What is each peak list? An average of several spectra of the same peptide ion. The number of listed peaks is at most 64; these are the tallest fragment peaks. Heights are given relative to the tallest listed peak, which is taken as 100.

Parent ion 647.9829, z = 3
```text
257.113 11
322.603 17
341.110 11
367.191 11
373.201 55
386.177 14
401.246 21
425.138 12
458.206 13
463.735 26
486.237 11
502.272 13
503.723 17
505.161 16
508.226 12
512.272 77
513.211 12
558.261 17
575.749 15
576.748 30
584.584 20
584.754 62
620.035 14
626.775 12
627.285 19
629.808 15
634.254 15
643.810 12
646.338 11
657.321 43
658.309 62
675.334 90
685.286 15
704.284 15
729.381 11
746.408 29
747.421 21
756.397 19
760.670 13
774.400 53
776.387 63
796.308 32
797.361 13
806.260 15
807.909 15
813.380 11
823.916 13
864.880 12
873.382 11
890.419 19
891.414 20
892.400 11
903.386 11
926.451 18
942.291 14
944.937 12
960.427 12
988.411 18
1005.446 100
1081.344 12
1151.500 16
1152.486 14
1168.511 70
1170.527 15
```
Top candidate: QGVVQYVYNN(+0.98)QFQPEK (possible); alternatively QGVVQYVYN(+0.98)NQFQPEK (unlikely)
The fragments leave the site open.
Matched peaks (top candidate): 367.191 b4-NH3+ | 373.201 y3+ | 512.272 b5+ | 575.749 y9-H2O++ | 584.754 y9++ | 657.321 b6-H2O+ | 658.309 b6-NH3+ | 675.334 b6+ | 746.408 a7+ | 747.421 a7+ M+1 | 756.397 b7-H2O+ | 774.400 b7+ | 776.387 y6+ | 873.382 y7-H2O+ | 891.414 y7+ | 988.411 y8-NH3+ | 1005.446 y8+ | 1151.500 y9-NH3+ | 1152.486 y9-NH3+ M+1 | 1168.511 y9+

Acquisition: Species: Zea mays. Fragmentation technique: CID.